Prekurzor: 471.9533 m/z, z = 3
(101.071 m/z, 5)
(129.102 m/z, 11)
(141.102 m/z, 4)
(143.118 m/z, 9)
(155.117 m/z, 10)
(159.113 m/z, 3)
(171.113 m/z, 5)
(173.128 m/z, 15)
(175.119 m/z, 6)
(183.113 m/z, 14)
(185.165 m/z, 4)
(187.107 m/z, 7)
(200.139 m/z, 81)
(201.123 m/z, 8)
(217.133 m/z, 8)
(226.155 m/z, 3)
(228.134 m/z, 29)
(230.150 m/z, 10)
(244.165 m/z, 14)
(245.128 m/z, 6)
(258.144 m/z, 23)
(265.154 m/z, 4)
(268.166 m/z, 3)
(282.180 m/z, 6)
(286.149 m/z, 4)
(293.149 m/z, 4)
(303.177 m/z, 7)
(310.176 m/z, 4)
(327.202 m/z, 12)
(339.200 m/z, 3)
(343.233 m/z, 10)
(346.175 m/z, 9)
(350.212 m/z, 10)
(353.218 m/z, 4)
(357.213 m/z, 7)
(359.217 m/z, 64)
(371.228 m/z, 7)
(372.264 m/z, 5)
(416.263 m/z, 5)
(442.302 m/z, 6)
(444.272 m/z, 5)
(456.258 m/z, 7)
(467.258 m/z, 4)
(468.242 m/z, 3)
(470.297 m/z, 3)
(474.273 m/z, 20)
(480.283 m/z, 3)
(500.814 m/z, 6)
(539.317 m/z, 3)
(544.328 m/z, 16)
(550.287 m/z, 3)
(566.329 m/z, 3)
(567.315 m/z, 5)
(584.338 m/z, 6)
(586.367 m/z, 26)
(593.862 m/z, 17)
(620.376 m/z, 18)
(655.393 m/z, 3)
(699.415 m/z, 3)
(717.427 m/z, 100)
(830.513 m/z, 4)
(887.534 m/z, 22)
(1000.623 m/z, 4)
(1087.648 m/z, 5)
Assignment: NLVSLGLPFTKPK, probability 0.99
Mods: none
Explained intensity: 82%
Backbone bonds with an ion: 9 of 12
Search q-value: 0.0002
Protein: Zinc finger protein 354A (ZNF354A, O60765)
Residues: 49-61
Measured neutral mass: 1412.838 Da
Ions assigned:
129.102 → y1-H2O
143.118 → int LG-CO
159.113 → int VS-CO
171.113 → int LG
173.128 → int SL-CO
183.113 → int SL-H2O
187.107 → int VS
200.139 → a2
201.123 → int SL
217.133 → int PF-CO
226.155 → y2-H2O
228.134 → b2
230.150 → int TK
244.165 → y2
245.128 → int PF
258.144 → int SLG
268.166 → int GLP
310.176 → b3-NH3
327.202 → b3
346.175 → int PFT
350.212 → y6-H2O^2
357.213 → int VSLG
359.217 → y6^2
371.228 → int SLGL
372.264 → y3
444.272 → y8^2
474.273 → int PFTK
500.814 → y9^2
544.328 → y10^2
566.329 → b6-H2O
567.315 → b6-NH3
584.338 → b6
593.862 → y11^2
620.376 → y5
699.415 → y6-H2O
717.427 → y6
830.513 → y7
887.534 → y8
1000.623 → y9
1087.648 → y10

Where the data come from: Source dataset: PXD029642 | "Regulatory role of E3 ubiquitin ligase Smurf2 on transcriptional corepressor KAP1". In terms of species, the sample is from Homo sapiens. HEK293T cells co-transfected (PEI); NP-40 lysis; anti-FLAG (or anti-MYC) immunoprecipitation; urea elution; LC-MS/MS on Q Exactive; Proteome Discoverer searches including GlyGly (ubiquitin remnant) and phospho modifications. The proteins were cleaved with trypsin. Fragmentation: HCD; instrument: Q Exactive.